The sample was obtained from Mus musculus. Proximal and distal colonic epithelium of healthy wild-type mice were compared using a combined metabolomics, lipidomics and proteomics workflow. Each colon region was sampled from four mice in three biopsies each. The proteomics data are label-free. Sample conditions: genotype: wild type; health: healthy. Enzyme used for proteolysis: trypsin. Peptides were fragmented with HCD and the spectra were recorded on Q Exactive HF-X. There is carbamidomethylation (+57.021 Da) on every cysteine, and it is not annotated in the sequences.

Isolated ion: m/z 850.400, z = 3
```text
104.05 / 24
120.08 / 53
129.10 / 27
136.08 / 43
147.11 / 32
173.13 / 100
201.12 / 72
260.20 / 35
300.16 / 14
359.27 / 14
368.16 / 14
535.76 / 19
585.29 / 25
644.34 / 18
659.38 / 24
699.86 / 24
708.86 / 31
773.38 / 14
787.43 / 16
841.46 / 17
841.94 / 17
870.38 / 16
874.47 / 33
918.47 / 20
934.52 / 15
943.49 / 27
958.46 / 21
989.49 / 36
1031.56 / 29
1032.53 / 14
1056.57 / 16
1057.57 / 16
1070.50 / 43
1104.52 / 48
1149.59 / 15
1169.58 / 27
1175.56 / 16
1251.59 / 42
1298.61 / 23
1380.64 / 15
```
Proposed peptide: SIVNNGHSFNVEFDDSQDNAVLK
Assignment confidence: 0.99
Modifications: none
Monoisotopic mass: 2548.1830 Da
Intensity explained: 59%
Bond coverage: 12 of 22
Precursor neutral mass: 2548.178 Da
Fragment ions:
y1 147.11
y2 260.20
y3 359.27
y6 659.38
y7 787.43
y8 874.47
y9 989.49
y10 1104.52
y11 1251.59
y12 1380.64
b2 201.12
b10 1070.50
b10(2+) 535.76
b11 1169.58
b12 1298.61
y1-H2O 129.10
a2 173.13
immonium F 120.08